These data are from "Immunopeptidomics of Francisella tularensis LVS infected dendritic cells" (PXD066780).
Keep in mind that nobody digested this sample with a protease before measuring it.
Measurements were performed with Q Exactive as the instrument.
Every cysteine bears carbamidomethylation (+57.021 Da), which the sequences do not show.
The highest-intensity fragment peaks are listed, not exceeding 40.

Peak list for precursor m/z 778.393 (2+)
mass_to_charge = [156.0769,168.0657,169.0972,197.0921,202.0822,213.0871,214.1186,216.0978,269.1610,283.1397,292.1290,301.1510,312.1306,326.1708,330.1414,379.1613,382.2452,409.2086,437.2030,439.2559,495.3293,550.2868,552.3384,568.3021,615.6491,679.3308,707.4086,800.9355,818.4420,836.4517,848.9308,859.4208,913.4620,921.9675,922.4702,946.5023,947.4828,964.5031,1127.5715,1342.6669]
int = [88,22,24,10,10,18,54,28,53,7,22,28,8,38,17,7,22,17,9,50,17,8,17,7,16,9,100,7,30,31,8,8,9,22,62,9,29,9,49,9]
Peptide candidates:
1) VNSQYQEPDIIIH | 99%
Modified residues: none
Chemical formula: C69H106N18O23
Calculated monoisotopic mass: 1554.7678 Da
Explained intensity: 77%
Bond coverage: 10 of 12
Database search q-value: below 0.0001
From protein: Matrix metalloproteinase-25 (Mmp25, Q3U435)
Protein positions: 215-227
Measured neutral mass: 1554.771 Da
Explained peaks: y6+ = 707.4086; y1+ = 156.0769; b2+ = 214.1186; y2+ = 269.1610; int(PDII) = 439.2559; y9+ = 1127.5715; int(PDI) = 326.1708; y7+ = 836.4517; y7-H2O+ = 818.4420; y8-NH3+ = 947.4828; b3+ = 301.1510; int(SQ) = 216.0978; y3+ = 382.2452; int(QY) = 292.1290; int(PD) = 213.0871; y4+ = 495.3293; int(PDIII) = 552.3384; int(NSQ) = 330.1414; int(NS) = 202.0822; b2-NH3+ = 197.0921; y8+ = 964.5031; y8-H2O+ = 946.5023; y11+ = 1342.6669; int(NSQ-H2O) = 312.1306; b3-H2O+ = 283.1397; int(SQY) = 379.1613